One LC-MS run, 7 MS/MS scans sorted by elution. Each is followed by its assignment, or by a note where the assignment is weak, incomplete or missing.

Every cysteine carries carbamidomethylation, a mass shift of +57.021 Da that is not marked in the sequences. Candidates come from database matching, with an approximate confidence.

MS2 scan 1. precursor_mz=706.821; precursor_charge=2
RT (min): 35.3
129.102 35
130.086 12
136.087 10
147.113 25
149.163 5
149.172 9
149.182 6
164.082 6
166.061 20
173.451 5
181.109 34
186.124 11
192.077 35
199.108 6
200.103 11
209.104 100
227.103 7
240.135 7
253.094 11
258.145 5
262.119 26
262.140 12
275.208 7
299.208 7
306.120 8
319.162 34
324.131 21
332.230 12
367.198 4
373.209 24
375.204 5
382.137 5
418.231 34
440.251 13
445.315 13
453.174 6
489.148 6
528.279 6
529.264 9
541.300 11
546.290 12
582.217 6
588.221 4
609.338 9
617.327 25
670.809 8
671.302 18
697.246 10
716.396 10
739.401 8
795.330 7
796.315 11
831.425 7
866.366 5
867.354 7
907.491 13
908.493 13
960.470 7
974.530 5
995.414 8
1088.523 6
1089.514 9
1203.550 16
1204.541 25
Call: AHDEEN(+0.98)VAQVGDK (0.99)
Annotated peaks: y1 147.113, y2 262.140, y3 319.162, y4 418.231, y5 546.290, y6 617.327, y7 716.396, y8 831.425, y9 960.470, y10 1089.514, y11 1204.541, y12++ 671.302, b2 209.104, b3 324.131, b4 453.174, b5 582.217, b6 697.246, b7 796.315, b8 867.354, b9 995.414, y1-H2O 129.102, y1-NH3 130.086, y5-H2O 528.279, y5-NH3 529.264, b3-H2O 306.120, a2 181.109, int AQ 200.103, int HD 253.094, int HDE 382.137, int DEEN(+0.98) 489.148

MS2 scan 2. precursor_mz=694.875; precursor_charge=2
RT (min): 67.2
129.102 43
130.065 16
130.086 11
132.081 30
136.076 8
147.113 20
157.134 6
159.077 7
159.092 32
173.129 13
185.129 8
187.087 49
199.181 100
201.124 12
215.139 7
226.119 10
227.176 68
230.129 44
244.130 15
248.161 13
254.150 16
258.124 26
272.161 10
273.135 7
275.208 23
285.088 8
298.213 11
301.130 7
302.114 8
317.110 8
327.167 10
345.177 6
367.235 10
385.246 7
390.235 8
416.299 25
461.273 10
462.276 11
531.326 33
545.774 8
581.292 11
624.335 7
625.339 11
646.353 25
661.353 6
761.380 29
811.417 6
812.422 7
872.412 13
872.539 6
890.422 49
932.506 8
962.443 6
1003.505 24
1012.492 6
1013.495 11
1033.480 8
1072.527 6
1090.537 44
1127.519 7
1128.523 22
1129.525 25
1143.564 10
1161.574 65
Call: LLASLEDDDRLK selected as M+1 (0.99)
Annotated peaks: y1 147.113, y3 416.299, y4 531.326, y5 646.353, y6 761.380, y7 890.422, y8 1003.505, y9 1090.537, y9++ 545.774, y10 1161.574, y10++ 581.292, b2 227.176, b3 298.213, b4 385.246, y1-H2O 129.102, y1-NH3 130.086, y7-H2O 872.412, y9-H2O 1072.527, y10-H2O 1143.564, b4-H2O 367.235, a2 199.181, int LA-CO 157.134, int AS 159.077, int SL-CO 173.129, int LA 185.129, int SL 201.124, int LAS-H2O 254.150, int LAS 272.161

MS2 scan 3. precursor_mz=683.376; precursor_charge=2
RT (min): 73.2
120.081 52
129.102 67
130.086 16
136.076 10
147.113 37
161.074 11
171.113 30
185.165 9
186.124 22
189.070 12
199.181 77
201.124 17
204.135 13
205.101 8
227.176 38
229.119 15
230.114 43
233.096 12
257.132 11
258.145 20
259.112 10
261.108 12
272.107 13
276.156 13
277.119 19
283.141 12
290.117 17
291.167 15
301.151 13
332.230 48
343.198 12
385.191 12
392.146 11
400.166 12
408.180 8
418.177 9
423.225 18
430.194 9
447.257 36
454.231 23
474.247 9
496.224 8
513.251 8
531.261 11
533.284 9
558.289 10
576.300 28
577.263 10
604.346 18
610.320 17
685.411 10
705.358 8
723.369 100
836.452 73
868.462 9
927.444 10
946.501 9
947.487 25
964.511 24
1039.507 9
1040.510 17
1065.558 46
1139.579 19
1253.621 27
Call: IIVGDSGIGVYSGK selected as M+1 (0.99)
Annotated peaks: y1 147.113, y2 204.135, y3 291.167, y4 454.231, y6 610.320, y11 1039.507, b2 227.176, y1-H2O 129.102, y1-NH3 130.086, y2-H2O 186.124, a2 199.181, imm. Y 136.076, y11 isotope 1040.510

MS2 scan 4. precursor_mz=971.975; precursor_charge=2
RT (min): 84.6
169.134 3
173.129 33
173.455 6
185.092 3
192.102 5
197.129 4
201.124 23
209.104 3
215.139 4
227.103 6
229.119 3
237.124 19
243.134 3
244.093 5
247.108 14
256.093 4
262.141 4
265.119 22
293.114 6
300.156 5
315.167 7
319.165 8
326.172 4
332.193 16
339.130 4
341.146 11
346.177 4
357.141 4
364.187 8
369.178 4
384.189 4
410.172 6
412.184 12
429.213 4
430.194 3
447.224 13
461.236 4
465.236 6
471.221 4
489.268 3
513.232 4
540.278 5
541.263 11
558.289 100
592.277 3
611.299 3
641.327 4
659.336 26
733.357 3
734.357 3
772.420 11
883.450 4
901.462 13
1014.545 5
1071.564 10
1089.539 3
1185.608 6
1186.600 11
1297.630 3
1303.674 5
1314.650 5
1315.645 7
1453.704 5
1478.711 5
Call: SIYTYEN(+0.98)GLELTPENAK (0.80); SIYTYENGLELTPENAK selected as M+1 (0.05)
Annotated peaks (first sequence): y3 332.193, y4 461.236, y5 558.289, y6 659.336, y7 772.420, y8 901.462, y9 1014.545, y10 1071.564, y11 1186.600, y12 1315.645, y13 1478.711, b2 201.124, b3 364.187, b4 465.236, y3-NH3 315.167, y5-H2O 540.278, y5-NH3 541.263, y6-H2O 641.327, y8-H2O 883.450, y12-H2O 1297.630, b3-H2O 346.177, b4-H2O 447.224, a2 173.129, int LT-H2O 197.129, int LT 215.139, int PE 227.103, int YT-CO 237.124, int LE 243.134, int EN 244.093, int YT-H2O 247.108, int YT 265.119, int YE 293.114, int GLE 300.156, int PEN 341.146, int PENA 412.184

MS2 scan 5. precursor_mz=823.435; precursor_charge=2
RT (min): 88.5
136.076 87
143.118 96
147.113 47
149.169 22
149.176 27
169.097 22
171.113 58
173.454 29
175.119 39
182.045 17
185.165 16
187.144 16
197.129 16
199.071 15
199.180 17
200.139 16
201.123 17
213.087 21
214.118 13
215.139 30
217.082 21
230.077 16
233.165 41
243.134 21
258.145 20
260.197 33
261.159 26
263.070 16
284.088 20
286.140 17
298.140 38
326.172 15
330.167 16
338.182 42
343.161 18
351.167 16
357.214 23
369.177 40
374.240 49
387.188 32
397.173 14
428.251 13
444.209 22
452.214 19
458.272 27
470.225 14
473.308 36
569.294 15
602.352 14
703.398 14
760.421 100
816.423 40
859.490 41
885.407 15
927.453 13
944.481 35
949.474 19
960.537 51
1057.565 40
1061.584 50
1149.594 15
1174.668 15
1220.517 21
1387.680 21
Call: GLEN(+0.98)GLTTVGTEVNIK (0.95)
Annotated peaks: y1 147.113, y2 260.197, y3 374.240, y4 473.308, y5 602.352, y6 703.398, y7 760.421, y8 859.490, y9 960.537, y10 1061.584, y11 1174.668, b2 171.113, y3-NH3 357.214, b4-H2O 397.173, a2 143.118, int TVG 258.145, int N(+0.98)GL 286.140, int TEV 330.167, int EVN 343.161, int N(+0.98)GLT 387.188, int TEVN 444.209

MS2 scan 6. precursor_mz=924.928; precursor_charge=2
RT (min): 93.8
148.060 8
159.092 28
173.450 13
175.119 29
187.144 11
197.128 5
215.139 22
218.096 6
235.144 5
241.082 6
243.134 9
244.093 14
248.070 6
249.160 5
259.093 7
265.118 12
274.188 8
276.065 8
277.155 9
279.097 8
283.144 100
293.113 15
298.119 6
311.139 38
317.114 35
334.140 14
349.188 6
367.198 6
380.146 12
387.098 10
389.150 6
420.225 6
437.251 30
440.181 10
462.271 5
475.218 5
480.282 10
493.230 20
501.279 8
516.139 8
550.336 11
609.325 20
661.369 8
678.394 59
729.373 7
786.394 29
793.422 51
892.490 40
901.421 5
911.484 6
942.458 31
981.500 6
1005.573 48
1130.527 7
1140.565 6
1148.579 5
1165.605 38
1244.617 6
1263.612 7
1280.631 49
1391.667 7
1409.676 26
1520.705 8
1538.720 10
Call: FYEEN(+0.98)CLVDQIYVR (0.99)
Annotated peaks: y1 175.119, y2 274.188, y3 437.251, y4 550.336, y5 678.394, y6 793.422, y7 892.490, y8 1005.573, y9 1165.605, y10 1280.631, y11 1409.676, y12 1538.720, b2 311.139, b3 440.181, y3-NH3 420.225, y5-NH3 661.369, y9-NH3 1148.579, y10-NH3 1263.612, y11-H2O 1391.667, y12-H2O 1520.705, a2 283.144, int EE-H2O 241.082, int DQ 244.093, int N(+0.98)C-CO 248.070, int IY-CO 249.160, int EE 259.093, int YE-CO 265.118, int N(+0.98)C 276.065, int IY 277.155, int YE 293.113, int N(+0.98)CL 389.150

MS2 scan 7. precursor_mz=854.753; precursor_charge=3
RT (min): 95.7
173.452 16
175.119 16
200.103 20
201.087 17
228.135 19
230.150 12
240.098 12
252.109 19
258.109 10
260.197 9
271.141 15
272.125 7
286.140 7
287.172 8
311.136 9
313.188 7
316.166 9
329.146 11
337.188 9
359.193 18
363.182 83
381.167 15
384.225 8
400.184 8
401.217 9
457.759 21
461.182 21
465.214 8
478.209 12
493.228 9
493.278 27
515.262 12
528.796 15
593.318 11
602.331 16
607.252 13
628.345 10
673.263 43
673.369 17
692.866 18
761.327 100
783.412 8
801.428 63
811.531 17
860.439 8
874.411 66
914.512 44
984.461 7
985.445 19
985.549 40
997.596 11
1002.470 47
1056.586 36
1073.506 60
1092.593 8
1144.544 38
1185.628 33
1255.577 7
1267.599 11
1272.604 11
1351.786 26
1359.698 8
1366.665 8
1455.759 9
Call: no reliable match

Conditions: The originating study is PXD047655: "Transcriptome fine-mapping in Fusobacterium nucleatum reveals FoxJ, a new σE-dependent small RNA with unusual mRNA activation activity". Species of origin: Fusobacterium nucleatum subsp. nucleatum ATCC 23726. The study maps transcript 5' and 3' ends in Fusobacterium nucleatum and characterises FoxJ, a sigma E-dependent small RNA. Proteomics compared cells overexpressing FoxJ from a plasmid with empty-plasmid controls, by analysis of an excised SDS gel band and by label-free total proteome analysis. Gel band excision with in-gel trypsin digestion, or reduction/alkylation, acetone precipitation, Lys-C/trypsin digestion of total protein; nanoLC-MS/MS on Orbitrap Fusion ETD with EASY-nLC 1000; MaxQuant label-free quantification. Sample conditions: strain: ATCC 23726; material: cells; genome: NZ_CP028109.1. Peptides were produced with trypsin as the protease. Run on Orbitrap Fusion, fragmented with HCD.